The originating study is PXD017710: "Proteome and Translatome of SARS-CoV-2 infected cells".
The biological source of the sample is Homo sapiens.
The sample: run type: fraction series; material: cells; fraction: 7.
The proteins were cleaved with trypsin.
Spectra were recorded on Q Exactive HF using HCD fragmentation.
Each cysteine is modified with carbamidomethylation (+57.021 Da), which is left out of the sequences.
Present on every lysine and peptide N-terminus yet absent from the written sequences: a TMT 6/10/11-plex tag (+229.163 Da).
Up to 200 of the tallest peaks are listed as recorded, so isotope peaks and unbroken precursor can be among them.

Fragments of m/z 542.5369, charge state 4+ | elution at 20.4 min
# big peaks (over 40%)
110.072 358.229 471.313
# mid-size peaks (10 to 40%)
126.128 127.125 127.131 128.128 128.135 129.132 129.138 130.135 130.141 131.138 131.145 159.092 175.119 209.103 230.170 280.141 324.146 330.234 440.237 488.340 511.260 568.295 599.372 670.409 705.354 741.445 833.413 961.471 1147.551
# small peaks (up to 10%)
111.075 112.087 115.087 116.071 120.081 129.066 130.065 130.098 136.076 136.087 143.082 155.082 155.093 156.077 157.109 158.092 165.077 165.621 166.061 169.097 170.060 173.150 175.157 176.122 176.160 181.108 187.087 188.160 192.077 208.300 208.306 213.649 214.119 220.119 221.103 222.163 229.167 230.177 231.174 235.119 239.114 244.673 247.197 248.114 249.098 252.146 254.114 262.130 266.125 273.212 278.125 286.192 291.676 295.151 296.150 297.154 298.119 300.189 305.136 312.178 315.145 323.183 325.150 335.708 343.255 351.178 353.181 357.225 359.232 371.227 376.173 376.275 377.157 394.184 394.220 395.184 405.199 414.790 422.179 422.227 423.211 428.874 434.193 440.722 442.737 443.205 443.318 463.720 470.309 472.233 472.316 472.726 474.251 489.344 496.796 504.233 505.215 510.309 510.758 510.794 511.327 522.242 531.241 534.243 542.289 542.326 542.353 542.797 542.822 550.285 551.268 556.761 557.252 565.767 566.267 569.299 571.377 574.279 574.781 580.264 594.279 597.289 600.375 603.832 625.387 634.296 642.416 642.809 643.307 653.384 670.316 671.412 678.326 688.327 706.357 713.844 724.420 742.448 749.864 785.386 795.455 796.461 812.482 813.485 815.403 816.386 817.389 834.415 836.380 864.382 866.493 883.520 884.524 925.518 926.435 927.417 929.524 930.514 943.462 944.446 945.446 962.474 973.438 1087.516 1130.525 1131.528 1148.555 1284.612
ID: QLQAAAAHWQQHQQHR (prob. 99%)
Mods: only the fixed ones | Molecular formula: C91[13C]4H144N33[15N]O25 | Theoretical neutral mass: 2166.1146 Da | Mass error: +1.8 ppm | Matched intensity: 76% | From protein: YLP motif-containing protein 1 (YLPM1, P49750) | Observed mass: 2166.118 Da | Residues whose order the peaks leave open: none
Identified fragments: 175.12 [y1+ +R] | 312.18 [y2+ +H] | 440.24 [y3+ +Q] | 568.30 [y4+ +Q] | 705.35 [y5+ +H] | 353.18 [y5++] | 833.41 [y6+ +Q] | 961.47 [y7+ +Q] | 1147.55 [y8+ +W] | 574.28 [y8++] | 1284.61 [y9+ +H] | 642.81 [y9++] | 428.87 [y9+++] | 678.33 [y10++ +A] | 713.84 [y11++ +A] | 358.23 [b1+ +Q] | 471.31 [b2+ +L] | 599.37 [b3+ +Q] | 670.41 [b4+ +A] | 741.45 [b5+ +A] | 812.48 [b6+ +A] | 883.52 [b7+ +A] | 510.79 [b8++ +H] | 603.83 [b9++ +W] | 157.11 [y1-H2O+] | 158.09 [y1-NH3+] | 295.15 [y2-NH3+] | 422.23 [y3-H2O+] | 423.21 [y3-NH3+] | 550.29 [y4-H2O+] | 551.27 [y4-NH3+] | 688.33 [y5-NH3+] | 816.39 [y6-NH3+] | 944.45 [y7-NH3+] | 472.73 [y7-NH3++] | 1130.53 [y8-NH3+] | 565.77 [y8-NH3++] | 634.30 [y9-NH3++] | 653.38 [b4-NH3+] | 724.42 [b5-NH3+] | 795.46 [b6-NH3+] | 866.49 [b7-NH3+] | 330.23 [a1+] | 443.32 [a2+] | 571.38 [a3+] | 642.42 [a4+] | 115.09 [internal AA-CO] | 143.08 [internal AA] | 181.11 [internal AH-CO] | 209.10 [internal AH] | 214.12 [internal AAA] | 266.13 [internal QH] | 280.14 [internal AAH] | 296.15 [internal HW-CO] | 315.15 [internal WQ] | 324.15 [internal HW] | 351.18 [internal AAAH] | 394.18 [internal QQH] | 395.18 [internal AHW] | 443.21 [internal WQQ] | 522.24 [internal QQHQ] | 531.24 [internal HQQH] | 580.26 [internal HWQQ] | 110.07 [imm(H)] | 112.09 [imm(R-NH3)] | 159.09 [imm(W)] | 230.17 [tag ion] | 126.13 [reporter ion] | 127.13 [reporter ion] | 127.13 [reporter ion] | 128.13 [reporter ion] | 128.14 [reporter ion] | 129.13 [reporter ion] | 129.14 [reporter ion] | 130.14 [reporter ion] | 130.14 [reporter ion] | 131.14 [reporter ion] | 131.15 [reporter ion] | 111.08 [imm(H) isotope] | 176.12 [y1+ isotope] | 231.17 [tag ion isotope] | 297.15 [internal HW-CO isotope] | 325.15 [internal HW isotope] | 359.23 [b1+ isotope] | 472.32 [b2+ isotope] | 566.27 [y8-NH3++ isotope] | 569.30 [y4+ isotope] | 574.78 [y8++ isotope] | 600.38 [b3+ isotope] | 643.31 [y9++ isotope] | 671.41 [b4+ isotope] | 706.36 [y5+ isotope] | 742.45 [b5+ isotope] | 796.46 [b6-NH3+ isotope] | 813.49 [b6+ isotope] | 817.39 [y6-NH3+ isotope] | 834.42 [y6+ isotope] | 884.52 [b7+ isotope] | 945.45 [y7-NH3+ isotope] | 962.47 [y7+ isotope] | 1131.53 [y8-NH3+ isotope] | 1148.56 [y8+ isotope]